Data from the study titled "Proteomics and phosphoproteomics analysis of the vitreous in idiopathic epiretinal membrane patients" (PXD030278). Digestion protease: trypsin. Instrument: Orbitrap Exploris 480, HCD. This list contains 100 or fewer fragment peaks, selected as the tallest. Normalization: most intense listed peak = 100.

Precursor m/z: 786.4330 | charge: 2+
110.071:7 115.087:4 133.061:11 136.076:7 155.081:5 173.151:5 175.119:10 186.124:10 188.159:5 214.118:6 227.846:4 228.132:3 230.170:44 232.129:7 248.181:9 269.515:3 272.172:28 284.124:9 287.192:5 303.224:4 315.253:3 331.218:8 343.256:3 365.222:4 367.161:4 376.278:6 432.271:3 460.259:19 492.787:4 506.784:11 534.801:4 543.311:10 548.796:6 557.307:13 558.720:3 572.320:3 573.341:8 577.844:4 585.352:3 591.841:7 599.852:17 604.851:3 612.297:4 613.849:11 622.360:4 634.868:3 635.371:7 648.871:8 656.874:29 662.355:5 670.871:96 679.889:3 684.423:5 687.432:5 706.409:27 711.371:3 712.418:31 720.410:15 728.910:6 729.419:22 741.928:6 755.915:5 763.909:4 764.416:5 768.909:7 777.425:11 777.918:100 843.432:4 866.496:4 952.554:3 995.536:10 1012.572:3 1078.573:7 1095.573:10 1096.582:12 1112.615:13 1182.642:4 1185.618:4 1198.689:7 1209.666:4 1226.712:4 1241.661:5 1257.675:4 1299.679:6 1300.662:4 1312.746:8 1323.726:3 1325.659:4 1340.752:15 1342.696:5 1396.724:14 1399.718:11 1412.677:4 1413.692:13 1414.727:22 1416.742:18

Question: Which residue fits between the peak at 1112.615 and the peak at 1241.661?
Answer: The spacing comes out at 129.046. That corresponds to glutamate (E), residue mass 129.043.

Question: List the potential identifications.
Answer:
* [TMT6plex]-TELRPGETLNVN: 99%

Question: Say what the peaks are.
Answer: 133.061 y1, 155.081 internal PG, 214.118 y2-H2O, 228.132 internal LN, 230.170 intact tag, 232.129 y2, 284.124 internal PGE, 303.224 a1, 331.218 b1, 432.271 a2, 460.259 b2, 506.784 b7++, 548.796 b8-NH3++, 557.307 b8++, 573.341 b3, 604.851 b9-H2O++, 612.297 internal PGETLN, 613.849 b9++, 662.355 b10-NH3++, 670.871 b10++, 712.418 b4-NH3, 720.410 b11++, 777.425 precursor-H2O++, 777.918 precursor-NH3++, 843.432 y8, 866.496 b6-NH3, 995.536 b7-NH3, 1012.572 b7, 1095.573 y10-NH3, 1096.582 b8-NH3, 1112.615 y10, 1209.666 b9-NH3, 1226.712 b9, 1241.661 y11, 1312.746 a10, 1323.726 b10-NH3, 1340.752 b10

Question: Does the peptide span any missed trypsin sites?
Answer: Missed sites: 0.